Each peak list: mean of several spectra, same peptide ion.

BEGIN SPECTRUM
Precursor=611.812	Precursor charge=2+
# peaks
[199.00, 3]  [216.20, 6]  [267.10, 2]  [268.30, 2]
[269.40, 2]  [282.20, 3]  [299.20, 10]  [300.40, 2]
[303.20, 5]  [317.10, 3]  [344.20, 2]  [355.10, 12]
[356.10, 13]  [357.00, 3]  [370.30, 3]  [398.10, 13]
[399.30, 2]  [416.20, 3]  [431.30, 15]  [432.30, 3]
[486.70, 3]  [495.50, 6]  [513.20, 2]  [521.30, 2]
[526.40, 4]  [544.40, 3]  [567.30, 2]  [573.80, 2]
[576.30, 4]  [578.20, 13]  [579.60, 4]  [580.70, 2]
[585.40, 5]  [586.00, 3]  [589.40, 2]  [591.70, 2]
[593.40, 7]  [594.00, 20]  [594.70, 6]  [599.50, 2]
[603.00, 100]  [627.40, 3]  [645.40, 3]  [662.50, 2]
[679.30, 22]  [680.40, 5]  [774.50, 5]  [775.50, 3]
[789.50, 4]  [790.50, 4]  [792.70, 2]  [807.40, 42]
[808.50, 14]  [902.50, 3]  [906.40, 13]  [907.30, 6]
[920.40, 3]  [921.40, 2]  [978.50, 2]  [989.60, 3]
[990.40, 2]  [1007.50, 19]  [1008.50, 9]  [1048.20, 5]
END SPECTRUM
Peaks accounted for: 303.20 y2 | 431.30 y3 | 578.20 y4 | 679.30 y5 | 807.40 y6 | 906.40 y7 | 1007.50 y8 | 216.20 b2 | 317.10 b3 | 416.20 b4 | 544.40 b5 | 645.40 b6 | 920.40 b8 | 789.50 y6-H2O | 989.60 y8-H2O | 199.00 b2-NH3 | 299.20 b3-H2O | 398.10 b4-H2O | 627.40 b6-H2O | 774.50 b7-H2O | 902.50 b8-H2O | 603.00 precursor-H2O^2 | 432.30 y3 isotope | 680.40 y5 isotope | 775.50 b7-H2O isotope | 808.50 y6 isotope | 907.30 y7 isotope | 921.40 b8 isotope | 1008.50 y8 isotope
First choice: SQTVQTFQQR, probability 99%
Mods: none | Elemental formula: C51H83N17O18 | Calculated monoisotopic mass: 1221.6102 Da | Backbone bonds with an ion: 7 of 9 | Source protein: Large ribosomal subunit protein bL31m (tam9, G2TRQ8) | Location: 18-27 | Residues whose order the peaks leave open: S1-Q2, Q9-R10

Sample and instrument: This sample is of Schizosaccharomyces pombe origin. Method used for fragmentation: CID. The fragment scans are low resolution (about ±0.5 m/z).